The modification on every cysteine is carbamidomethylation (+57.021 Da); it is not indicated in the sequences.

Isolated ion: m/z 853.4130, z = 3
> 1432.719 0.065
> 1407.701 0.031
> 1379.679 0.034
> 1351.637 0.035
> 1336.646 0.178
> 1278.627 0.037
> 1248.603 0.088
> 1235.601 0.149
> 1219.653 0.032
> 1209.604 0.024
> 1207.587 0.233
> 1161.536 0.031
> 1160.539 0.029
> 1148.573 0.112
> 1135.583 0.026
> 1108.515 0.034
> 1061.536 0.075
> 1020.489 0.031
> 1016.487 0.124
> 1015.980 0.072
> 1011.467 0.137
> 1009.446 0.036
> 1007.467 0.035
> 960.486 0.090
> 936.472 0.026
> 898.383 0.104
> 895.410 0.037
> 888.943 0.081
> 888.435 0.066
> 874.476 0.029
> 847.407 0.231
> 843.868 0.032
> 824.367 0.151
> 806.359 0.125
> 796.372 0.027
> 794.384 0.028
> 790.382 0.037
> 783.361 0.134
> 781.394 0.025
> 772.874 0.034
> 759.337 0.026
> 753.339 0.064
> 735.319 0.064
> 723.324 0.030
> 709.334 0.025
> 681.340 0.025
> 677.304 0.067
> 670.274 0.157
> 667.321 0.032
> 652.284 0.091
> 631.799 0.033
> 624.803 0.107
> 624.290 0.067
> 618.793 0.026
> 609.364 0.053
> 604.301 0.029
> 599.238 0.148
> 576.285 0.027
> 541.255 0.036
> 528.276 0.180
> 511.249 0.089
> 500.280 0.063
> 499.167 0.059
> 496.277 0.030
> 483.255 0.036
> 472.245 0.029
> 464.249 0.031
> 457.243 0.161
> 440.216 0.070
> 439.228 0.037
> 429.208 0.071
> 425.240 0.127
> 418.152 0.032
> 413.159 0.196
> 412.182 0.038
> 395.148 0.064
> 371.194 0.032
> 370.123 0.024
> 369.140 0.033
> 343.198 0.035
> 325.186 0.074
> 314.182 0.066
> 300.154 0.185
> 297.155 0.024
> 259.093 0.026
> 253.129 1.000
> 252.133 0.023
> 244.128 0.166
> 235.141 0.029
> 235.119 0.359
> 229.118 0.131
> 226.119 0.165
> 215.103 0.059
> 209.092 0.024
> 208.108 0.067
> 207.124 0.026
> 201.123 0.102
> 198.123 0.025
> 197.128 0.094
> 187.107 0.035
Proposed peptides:
1. VDKNAPTVCGHTAPVLDIAWCPH | 0.99
Monoisotopic mass: 2557.2206 Da
Mass error: -1.3 ppm
Source protein: Coronin-1A (CORO1A, P31146)
Residues: 70-92
Order not shown by the fragments: V1-D2, P6-H11, P14-V15, P22-H23
Fragment ions:
- y2, 253.129
- y3, 413.159
- y4, 599.238
- y5, 670.274
- y6, 783.361
- y7, 898.383
- y8, 1011.467
- y10, 1207.587
- y10 2+, 604.301
- y11, 1278.627
- y12, 1379.679
- y18 2+, 1015.980
- y20 2+, 1108.515
- b2, 215.103
- b3, 343.198
- b4, 457.243
- b5, 528.276
- b13, 1351.637
- b17 2+, 888.435
- y2-H2O, 235.119
- y3-H2O, 395.148
- y12-H2O 2+, 681.340
- b3-H2O, 325.186
- b4-H2O, 439.228
- b4-NH3, 440.216
- b5-NH3, 511.249
- b11-H2O, 1161.536
- b12-H2O 2+, 631.799
- b13-H2O 2+, 667.321
- b18-NH3 2+, 936.472
- a2, 187.107
- a5, 500.280
- prec-H2O 3+, 847.407
- internal PV, 197.128
- internal TV, 201.123
- internal LD, 229.118
- internal DK, 244.128
- internal DIA, 300.154
- internal KNA, 314.182
- internal AWC, 418.152
- internal PVLD, 425.240
- internal DKNA, 429.208
- internal PTVCGH, 652.284
- b17 2+ isotope, 888.943
- y18 2+ isotope, 1016.487

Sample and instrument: The specimen is from Homo sapiens. Conditions of this sample: clinical group: rheumatoid arthritis; material: CD19+ B cells; treatment: tocilizumab; time: 4 months; method: LC-MS/MS Q Exactive. MS/MS fragmentation: HCD.